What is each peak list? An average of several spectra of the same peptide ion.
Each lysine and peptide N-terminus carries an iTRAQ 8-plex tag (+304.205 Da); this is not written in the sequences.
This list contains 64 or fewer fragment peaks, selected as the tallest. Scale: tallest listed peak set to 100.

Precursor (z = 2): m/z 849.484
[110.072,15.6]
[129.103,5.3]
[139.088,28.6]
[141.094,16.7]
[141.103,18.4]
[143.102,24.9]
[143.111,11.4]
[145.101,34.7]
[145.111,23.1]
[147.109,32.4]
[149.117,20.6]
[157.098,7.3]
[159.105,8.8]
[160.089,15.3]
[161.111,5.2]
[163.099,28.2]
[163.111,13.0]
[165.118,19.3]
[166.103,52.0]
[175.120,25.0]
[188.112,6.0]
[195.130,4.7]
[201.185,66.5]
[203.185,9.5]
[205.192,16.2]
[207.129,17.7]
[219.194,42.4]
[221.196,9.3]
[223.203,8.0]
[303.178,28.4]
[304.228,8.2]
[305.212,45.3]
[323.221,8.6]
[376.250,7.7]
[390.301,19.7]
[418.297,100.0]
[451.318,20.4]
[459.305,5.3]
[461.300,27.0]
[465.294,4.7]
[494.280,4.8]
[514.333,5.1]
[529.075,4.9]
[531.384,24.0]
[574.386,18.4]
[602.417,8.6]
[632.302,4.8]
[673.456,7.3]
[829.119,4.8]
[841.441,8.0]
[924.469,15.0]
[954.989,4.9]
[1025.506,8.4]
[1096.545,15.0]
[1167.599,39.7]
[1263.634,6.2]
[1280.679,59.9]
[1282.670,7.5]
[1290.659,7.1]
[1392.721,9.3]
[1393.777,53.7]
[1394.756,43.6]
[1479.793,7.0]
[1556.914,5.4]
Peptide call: IIAATHQNLEQR, 0.99
Molecular formula: C66[13C]7H124N23[15N]O22
Source protein: DNA-binding transcriptional regulator NtrC (glnG, P0AFB8)
Position in protein: 276-287
Taxon: Escherichia coli
Assigned peaks: 110.07 -> imm(H), 175.12 -> y1, 303.18 -> y2, 305.21 -> cleaved tag, 390.30 -> a1, 418.30 -> b1, 531.38 -> b2, 602.42 -> b3, 673.46 -> b4, 924.47 -> y7, 1025.51 -> y8, 1096.55 -> y9, 1167.60 -> y10, 1263.63 -> y11-NH3, 1280.68 -> y11

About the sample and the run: The analysed material came from Escherichia coli. Fragmentation used: HCD.